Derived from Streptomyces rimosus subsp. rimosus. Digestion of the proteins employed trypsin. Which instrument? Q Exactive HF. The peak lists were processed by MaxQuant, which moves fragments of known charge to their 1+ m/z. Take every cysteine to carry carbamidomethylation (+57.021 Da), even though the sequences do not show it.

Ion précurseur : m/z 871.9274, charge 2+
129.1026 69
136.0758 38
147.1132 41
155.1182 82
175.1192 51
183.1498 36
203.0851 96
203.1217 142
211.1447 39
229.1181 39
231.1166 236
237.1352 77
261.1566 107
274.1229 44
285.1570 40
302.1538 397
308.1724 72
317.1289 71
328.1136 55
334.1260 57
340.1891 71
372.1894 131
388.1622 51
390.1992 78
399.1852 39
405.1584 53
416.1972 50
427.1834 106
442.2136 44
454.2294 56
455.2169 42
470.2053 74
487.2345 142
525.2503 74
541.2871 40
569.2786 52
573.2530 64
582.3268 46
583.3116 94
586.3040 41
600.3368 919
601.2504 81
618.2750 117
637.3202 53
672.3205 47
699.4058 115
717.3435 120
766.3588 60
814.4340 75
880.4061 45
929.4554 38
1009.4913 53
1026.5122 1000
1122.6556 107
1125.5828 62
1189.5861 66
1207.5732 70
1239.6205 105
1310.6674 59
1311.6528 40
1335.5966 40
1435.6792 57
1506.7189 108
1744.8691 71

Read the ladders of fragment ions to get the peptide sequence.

The neutral mass is 1741.840 Da for the 2+ precursor at m/z 871.9274.

y ions in order from the C-terminus, measured from water plus a proton (19.018):
y1 147.1132: +128.0954 = K
y2 261.1566: +114.0434 = N
y3 390.1992: +129.0426 = E
y5 600.3368: +210.1376 = a gap, perhaps L/I + P
y6 699.4058: +99.0690 = V
y7 814.4340: +115.0282 = D
y8 929.4554: +115.0214 = D
y9 1026.5122: +97.0568 = P
y10 1125.5828: +99.0706 = V
y11 1239.6205: +114.0377 = N
y12 1310.6674: +71.0469 = A
From the last y ion to the whole peptide (MH+): 432.18 = an open gap

In the b series, reading runs from the N-terminus and begins at a proton (1.007):
b2 231.1166: +230.1093 = a gap, perhaps E + T, or M + V
b3 302.1538: +71.0372 = A
b 618.2750: +316.1212 = a gap, perhaps C(+57.02) + R
b 717.3435: +99.0685 = V

From b 302.1538, y 1310.6674 and the neutral mass: 131.03 = M

The steps fix [230.1093]AMANVPDDV[210.1376]ENK, where a mass stands for residues that they leave open.

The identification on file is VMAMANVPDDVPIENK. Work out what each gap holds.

Gap 230.1093 -> VM (230.109)
Gap 210.1376 -> PI (210.137)
The peptide's calculated mass is 1741.838 Da.

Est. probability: 0.99
Peak assignments: 129.1026 = y1-H2O | 147.1132 = y1 | 183.1498 = int. PI-CO | 203.0851 = int. MA | 203.1217 = a2 | 211.1447 = int. PI | 231.1166 = b2 | 261.1566 = y2 | 274.1229 = int. AMA | 285.1570 = int. ANV | 302.1538 = b3 | 317.1289 = int. MAN | 328.1136 = int. PDD | 334.1260 = int. MAM | 340.1891 = int. PIE | 372.1894 = y3-H2O | 390.1992 = y3 | 416.1972 = int. MANV | 427.1834 = int. VPDD | 454.2294 = int. PIEN | 582.3268 = y5-H2O | 583.3116 = y5-NH3 | 600.3368 = y5 | 601.2504 = b6-NH3 | 618.2750 = b6 | 637.3202 = int. PDDVPI | 699.4058 = y6 | 717.3435 = b7 | 814.4340 = y7 | 929.4554 = y8 | 1009.4913 = y9-NH3 | 1026.5122 = y9 | 1125.5828 = y10 | 1239.6205 = y11 | 1310.6674 = y12